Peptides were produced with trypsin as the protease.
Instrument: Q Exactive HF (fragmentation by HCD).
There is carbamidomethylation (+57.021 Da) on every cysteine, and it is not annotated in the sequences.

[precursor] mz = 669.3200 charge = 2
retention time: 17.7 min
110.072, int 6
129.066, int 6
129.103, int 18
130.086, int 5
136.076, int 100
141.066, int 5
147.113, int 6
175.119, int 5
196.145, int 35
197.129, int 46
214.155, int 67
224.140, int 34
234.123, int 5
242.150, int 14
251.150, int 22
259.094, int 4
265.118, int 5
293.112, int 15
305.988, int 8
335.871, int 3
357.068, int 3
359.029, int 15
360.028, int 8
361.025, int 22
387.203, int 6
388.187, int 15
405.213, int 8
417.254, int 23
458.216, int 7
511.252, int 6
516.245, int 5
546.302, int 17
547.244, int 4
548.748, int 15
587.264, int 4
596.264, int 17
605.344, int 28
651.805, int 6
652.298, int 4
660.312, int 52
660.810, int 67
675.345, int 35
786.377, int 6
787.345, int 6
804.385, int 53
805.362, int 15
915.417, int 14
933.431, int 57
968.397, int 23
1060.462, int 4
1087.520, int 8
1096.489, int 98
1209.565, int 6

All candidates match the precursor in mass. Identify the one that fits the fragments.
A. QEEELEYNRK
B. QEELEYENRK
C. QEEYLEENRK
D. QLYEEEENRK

Select D (QLYEEEENRK). Matches (b and y ions) = 4 for A, 5 for B, 6 for C and 12 for D.

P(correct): 0.99
Identified fragments: 129.103 = y1-H2O; 130.086 = y1-NH3; 136.076 = imm(Y); 147.113 = y1; 214.155 = a2; 224.140 = b2-H2O; 242.150 = b2; 259.094 = internal EE; 265.118 = internal YE-CO; 293.112 = internal YE; 387.203 = b3-H2O; 388.187 = b3-NH3; 405.213 = b3; 417.254 = y3; 458.216 = y7-H2O++; 516.245 = b4-H2O; 546.302 = y4; 548.748 = y8++; 587.264 = b9-H2O++; 596.264 = b9++; 660.312 = p-H2O++; 660.810 = p-NH3++; 675.345 = y5; 786.377 = y6-H2O; 787.345 = y6-NH3; 804.385 = y6; 915.417 = y7-H2O; 933.431 = y7; 1096.489 = y8; 1209.565 = y9